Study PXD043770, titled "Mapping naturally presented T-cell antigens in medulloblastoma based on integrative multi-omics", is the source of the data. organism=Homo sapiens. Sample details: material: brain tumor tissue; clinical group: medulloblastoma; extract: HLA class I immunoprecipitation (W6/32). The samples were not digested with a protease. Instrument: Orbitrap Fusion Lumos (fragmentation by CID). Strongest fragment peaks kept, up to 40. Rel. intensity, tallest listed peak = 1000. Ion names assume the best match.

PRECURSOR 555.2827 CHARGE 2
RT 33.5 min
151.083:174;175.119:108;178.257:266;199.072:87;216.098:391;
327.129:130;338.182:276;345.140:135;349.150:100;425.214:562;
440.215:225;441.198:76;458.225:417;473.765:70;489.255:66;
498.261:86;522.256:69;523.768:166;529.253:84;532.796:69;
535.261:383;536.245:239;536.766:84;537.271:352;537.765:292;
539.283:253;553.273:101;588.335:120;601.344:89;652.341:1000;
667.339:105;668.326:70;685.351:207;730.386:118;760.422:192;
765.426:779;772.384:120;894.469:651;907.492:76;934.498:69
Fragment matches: 175.119: y1 +R; 338.182: y2 +Y; 425.214: y3 +S; 553.273: y4 +Q; 652.341: y5 +V; 765.426: y6 +L; 894.469: y7 +E; 498.261: y8++ +T; 216.098: b2 +NT; 345.140: b3 +E; 458.225: b4 +L; 685.351: b6 +VQ; 772.384: b7 +S; 535.261: y4-H2O; 536.245: y4-NH3; 489.255: y8-H2O++; 199.072: b2-NH3; 327.129: b3-H2O; 440.215: b4-H2O; 441.198: b4-NH3; 539.283: b5-H2O; 667.339: b6-H2O; 668.326: b6-NH3
Top hit: NTELVQSYR
Probability correct: 99%
PTMs: none | Elemental formula: C47H76N14O17 | Calculated mass: 1108.5513 Da | Mass error: -0.4 ppm | Bond coverage: 8 of 8 | Species: Homo sapiens | Measured neutral mass: 1108.551 Da | Order not shown by the fragments: none